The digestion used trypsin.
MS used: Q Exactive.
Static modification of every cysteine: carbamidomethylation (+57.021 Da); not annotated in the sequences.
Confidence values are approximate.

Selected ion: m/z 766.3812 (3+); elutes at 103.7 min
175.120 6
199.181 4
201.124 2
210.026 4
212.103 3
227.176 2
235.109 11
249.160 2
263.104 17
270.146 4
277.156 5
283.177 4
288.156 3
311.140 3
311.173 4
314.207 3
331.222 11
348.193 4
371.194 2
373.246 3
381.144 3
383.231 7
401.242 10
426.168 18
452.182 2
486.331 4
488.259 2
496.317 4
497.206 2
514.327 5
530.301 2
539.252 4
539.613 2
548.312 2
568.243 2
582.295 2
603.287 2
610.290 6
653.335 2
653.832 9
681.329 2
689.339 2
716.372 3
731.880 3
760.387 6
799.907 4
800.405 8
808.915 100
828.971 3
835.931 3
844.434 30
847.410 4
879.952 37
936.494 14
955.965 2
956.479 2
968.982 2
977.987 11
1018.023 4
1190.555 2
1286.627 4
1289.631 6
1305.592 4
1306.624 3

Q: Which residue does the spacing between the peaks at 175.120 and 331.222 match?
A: The residue mass of arginine (R) is 156.101, which matches the gap of 156.102.

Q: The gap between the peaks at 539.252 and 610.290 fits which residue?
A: Taking the difference yields 71.038, in agreement with alanine (A), residue mass 71.037.

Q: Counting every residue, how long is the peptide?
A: It contains 21 residues.

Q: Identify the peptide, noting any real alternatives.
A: DFYLAAPGGVPTQTAFSQDRR
Est. probability: 99%

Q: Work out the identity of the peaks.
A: 175.120 y1, 331.222 y2, 653.832 y11++, 731.880 y13++, 760.387 y14++, 808.915 y15++, 844.434 y16++, 879.952 y17++, 936.494 y18++, 1018.023 y19++, 263.104 b2, 426.168 b3, 539.252 b4, 610.290 b5, 681.329 b6, 1289.631 y11-NH3, 799.907 y15-H2O++, 800.405 y15-NH3++, 235.109 a2, 582.295 a5, 653.335 a6, 212.103 int PGG, 249.160 int YL-CO, 277.156 int YL, 311.140 int FY, 311.173 int PGGV, 348.193 int YLA